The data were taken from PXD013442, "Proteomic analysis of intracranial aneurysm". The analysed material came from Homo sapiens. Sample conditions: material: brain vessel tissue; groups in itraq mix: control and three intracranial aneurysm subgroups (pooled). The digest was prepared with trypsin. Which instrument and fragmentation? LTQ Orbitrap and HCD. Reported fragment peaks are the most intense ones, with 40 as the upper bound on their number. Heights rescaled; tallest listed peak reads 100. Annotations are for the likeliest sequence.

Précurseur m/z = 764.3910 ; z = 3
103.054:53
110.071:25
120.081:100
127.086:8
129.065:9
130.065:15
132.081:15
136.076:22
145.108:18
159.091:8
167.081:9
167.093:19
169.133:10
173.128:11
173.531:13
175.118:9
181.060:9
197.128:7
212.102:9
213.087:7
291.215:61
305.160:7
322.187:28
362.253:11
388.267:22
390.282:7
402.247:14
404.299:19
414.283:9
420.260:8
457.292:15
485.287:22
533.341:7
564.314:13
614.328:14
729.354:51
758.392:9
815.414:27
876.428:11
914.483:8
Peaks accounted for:
ion	m/z
y1	175.12
y2	322.19
y4	564.31
y6	758.39
y7	815.41
y8	914.48
b4	485.29
b5	614.33
b6	729.35
b7	876.43
y2-NH3	305.16
a4	457.29
PV-CO internal	169.13
PV internal	197.13
imm(H)	110.07
imm(F)	120.08
cleaved tag	145.11
Likeliest peptide: (+144.10)-SGPVEDFVSLAMVGGHLEFR (confidence 0.99)
Chemical formula: C100[13C]3H159N26[15N]O30S
Calculated monoisotopic mass: 2290.1538 Da
Precursor error: -1.1 ppm
Explained intensity: 51%
Backbone bonds with an ion: 10 of 19
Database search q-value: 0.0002
Source protein: Basement membrane-specific heparan sulfate proteoglycan core protein (HSPG2, P98160)
Protein positions: 3973-3992
Measured neutral mass: 2290.151 Da